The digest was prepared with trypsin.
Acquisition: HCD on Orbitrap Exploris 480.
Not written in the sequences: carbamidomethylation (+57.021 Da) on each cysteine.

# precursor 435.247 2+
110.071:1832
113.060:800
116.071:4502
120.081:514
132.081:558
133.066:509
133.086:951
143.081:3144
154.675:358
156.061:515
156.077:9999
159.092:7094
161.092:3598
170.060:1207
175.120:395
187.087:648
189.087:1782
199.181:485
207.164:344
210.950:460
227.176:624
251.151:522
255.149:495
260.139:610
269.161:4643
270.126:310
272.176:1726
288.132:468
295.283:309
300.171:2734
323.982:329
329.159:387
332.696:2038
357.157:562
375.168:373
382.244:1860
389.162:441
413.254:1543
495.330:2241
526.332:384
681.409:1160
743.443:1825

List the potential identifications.
STWLILH
Match confidence: very strong, 99%

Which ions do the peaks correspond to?
Imm-H 110.07, y1 156.08, Imm-W 159.09, a2 161.09, b2 189.09, LI-CO internal 199.18, LI internal 227.18, y2-H2O 251.15, TW-CO internal 260.14, y2 269.16, TW-H2O internal 270.13, WL-CO internal 272.18, TW internal 288.13, WL internal 300.17, b3-H2O 357.16, b3 375.17, y3 382.24, WLI internal 413.25, y4 495.33, y5 681.41

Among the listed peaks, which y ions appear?
y1, y2, y3, y4 and y5.